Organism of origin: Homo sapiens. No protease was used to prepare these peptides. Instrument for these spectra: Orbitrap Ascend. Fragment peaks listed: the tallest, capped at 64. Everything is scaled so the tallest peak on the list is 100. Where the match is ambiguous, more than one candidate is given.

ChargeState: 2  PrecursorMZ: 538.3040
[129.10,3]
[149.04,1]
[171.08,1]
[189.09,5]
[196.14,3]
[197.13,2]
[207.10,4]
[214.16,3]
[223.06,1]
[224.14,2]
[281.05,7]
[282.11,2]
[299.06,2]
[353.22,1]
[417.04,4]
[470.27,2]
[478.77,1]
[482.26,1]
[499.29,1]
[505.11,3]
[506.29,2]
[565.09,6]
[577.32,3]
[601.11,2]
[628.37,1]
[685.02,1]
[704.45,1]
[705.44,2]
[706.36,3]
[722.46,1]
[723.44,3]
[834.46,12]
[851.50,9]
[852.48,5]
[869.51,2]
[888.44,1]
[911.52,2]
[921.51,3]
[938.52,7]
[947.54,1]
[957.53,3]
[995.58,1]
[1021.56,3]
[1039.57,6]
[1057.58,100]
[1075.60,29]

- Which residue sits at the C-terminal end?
  That is threonine (T).

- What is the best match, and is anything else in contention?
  {"QLKEKIEST": "99%"}

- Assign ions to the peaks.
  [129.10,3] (?)
[149.04,1] (?)
[171.08,1] (?)
[189.09,5] (y2-H2O+)
[196.14,3] (?)
[197.13,2] (?)
[207.10,4] (y2+)
[214.16,3] (a2+)
[223.06,1] (?)
[224.14,2] (b2-H2O+)
[281.05,7] (?)
[282.11,2] (?)
[299.06,2] (?)
[353.22,1] (b3-NH3+)
[417.04,4] (?)
[470.27,2] (?)
[478.77,1] (b8++)
[482.26,1] (b4-NH3+)
[499.29,1] (b4+)
[505.11,3] (?)
[506.29,2] (?)
[565.09,6] (?)
[577.32,3] (y5+)
[601.11,2] (?)
[628.37,1] (?)
[685.02,1] (?)
[704.45,1] (?)
[705.44,2] (?)
[706.36,3] (y6+)
[722.46,1] (b6-H2O+)
[723.44,3] (b6-NH3+)
[834.46,12] (y7+)
[851.50,9] (b7-H2O+)
[852.48,5] (b7-NH3+)
[869.51,2] (b7+)
[888.44,1] (?)
[911.52,2] (?)
[921.51,3] (?)
[938.52,7] (b8-H2O+)
[947.54,1] (y8+)
[957.53,3] (?)
[995.58,1] (?)
[1021.56,3] (?)
[1039.57,6] (?)
[1057.58,100] (?)
[1075.60,29] (parent+)